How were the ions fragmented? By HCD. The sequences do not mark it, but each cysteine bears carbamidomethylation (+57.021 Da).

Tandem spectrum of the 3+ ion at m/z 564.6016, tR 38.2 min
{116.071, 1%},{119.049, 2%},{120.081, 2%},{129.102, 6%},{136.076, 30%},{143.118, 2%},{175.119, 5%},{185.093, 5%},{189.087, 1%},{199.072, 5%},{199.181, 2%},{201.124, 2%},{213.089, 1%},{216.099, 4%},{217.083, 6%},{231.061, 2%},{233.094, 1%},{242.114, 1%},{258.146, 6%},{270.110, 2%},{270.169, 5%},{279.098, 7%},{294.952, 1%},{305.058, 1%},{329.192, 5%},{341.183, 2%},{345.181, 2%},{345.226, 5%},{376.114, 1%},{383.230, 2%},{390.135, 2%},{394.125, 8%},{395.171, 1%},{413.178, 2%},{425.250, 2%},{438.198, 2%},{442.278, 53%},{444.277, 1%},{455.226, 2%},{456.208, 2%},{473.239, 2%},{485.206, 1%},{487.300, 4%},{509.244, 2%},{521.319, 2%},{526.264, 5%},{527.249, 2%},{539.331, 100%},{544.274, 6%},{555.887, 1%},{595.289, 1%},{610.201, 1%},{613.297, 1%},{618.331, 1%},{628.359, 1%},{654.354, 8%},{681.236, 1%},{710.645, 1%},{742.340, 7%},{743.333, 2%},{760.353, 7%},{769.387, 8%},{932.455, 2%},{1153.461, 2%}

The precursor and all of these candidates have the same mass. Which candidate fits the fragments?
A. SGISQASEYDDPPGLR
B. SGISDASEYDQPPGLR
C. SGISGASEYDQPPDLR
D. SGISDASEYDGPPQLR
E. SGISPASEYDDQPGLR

SGISQASEYDDPPGLR, labeled A. The b and y ions that match come to 14 for A, 9 for B, 4 for C, 4 for D and 5 for E.

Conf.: 0.99
Assignments: {"y5": 539.331, "y4": 442.278, "immonium Y": 136.076, "y7": 769.387, "int(YDD)": 394.125, "y6": 654.354, "b8-H2O": 742.340, "int(YD)": 279.098, "b8": 760.353, "b3": 258.146, "int(SE)": 217.083, "b6": 544.274, "y5++": 270.169, "y1": 175.119, "int(DP-CO)": 185.093, "b6-H2O": 526.264, "int(SE-H2O)": 199.072, "y3": 345.226, "int(SQ)": 216.099, "b6-NH3": 527.249, "b5": 473.239, "b5-H2O": 455.226, "y8": 932.455, "b4": 345.181, "int(IS)": 201.124, "b11": 1153.461, "int(DD)": 231.061, "b5-NH3": 456.208, "y4-NH3": 425.250, "int(DP)": 213.089, "int(SE-CO)": 189.087, "b7-H2O": 613.297}